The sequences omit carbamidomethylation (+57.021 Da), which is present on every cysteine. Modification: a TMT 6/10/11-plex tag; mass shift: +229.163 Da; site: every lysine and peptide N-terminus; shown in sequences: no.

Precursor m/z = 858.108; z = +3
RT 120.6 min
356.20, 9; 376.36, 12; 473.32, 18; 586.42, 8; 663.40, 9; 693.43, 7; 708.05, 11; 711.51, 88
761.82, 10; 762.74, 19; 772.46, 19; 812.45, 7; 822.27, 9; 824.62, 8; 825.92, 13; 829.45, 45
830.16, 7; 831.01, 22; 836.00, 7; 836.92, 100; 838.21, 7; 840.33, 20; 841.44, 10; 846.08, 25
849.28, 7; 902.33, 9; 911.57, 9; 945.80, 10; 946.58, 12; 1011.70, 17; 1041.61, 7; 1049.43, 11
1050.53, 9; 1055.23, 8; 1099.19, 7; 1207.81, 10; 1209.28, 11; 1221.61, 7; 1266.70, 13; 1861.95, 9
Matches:
#1 GQGNWGPPGGEM[Oxidation]TFSIPTHK | 0.90
Modified residues: oxidation on M12
Molecular formula: C109[13C]8H176N28[15N]2O33S
Calculated mass: 2571.2946 Da
Protein's organism: Homo sapiens
Peaks accounted for: 376.36 y1; 711.51 y4; 356.20 y4^2+; 824.62 y5; 911.57 y6; 663.40 y16^3+; 762.74 y19^3+; 586.42 b4; 772.46 b5; 829.45 b6; 1266.70 b11; 1861.95 b16; 1099.19 b19^2+; 693.43 y4-H2O; 1041.61 y7-NH3; 812.45 b6-NH3

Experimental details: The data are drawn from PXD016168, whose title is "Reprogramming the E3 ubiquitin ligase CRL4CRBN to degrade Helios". Source species: Homo sapiens. Experimental condition: run type: fraction series; strain: Jurkat; material: cells; health: T-cell acute lymphoblastic leukemia cell line; time: 4 hours; tmt channels: vehicle (DMSO) x3, ALV1 1 µM, ALV2 1 µM; fraction: 14. The sample was digested using trypsin. How were the spectra acquired? On Orbitrap Fusion Lumos, using CID. Fragment m/z values are accurate only to about 0.5.